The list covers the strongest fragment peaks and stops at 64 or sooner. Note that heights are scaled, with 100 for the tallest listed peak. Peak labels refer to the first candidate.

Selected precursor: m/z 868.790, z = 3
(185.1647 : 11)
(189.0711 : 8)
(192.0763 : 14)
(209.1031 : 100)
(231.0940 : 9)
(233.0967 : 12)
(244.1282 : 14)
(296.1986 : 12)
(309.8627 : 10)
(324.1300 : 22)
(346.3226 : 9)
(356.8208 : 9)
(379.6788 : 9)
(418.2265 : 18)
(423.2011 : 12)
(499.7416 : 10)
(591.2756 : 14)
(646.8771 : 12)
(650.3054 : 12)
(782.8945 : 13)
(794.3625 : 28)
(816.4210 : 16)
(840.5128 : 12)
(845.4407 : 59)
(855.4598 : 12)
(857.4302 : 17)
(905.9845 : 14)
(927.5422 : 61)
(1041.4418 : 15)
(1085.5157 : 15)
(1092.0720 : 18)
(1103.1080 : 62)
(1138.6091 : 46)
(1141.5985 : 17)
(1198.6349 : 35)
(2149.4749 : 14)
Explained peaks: 209.1031 = b2; 324.1300 = b3; 418.2265 = y4; 423.2011 = b4; 794.3625 = b7; 840.5128 = y8; 905.9845 = y17^2; 927.5422 = y9; 1198.6349 = y22^2
ID: AHDVEEIFVLC(+57.02)GGHISPILVAAEK (0.90)
Formula: C117H186N30O35S
Calculated monoisotopic mass: 2603.3418 Da
Share of listed intensity explained: 39%
Observed mass: 2603.348 Da

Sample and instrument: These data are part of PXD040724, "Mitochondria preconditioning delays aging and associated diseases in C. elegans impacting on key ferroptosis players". Derived from Caenorhabditis elegans. About 4000 worms per sample lysed with a TissueLyser II, in-solution tryptic digestion, micro-SPE clean-up, LC-MS/MS on a Q Exactive. Sample conditions: material: whole worms; extract: tryptic digest of worm lysate. Protein cleavage by trypsin. Acquisition instrument: Q Exactive.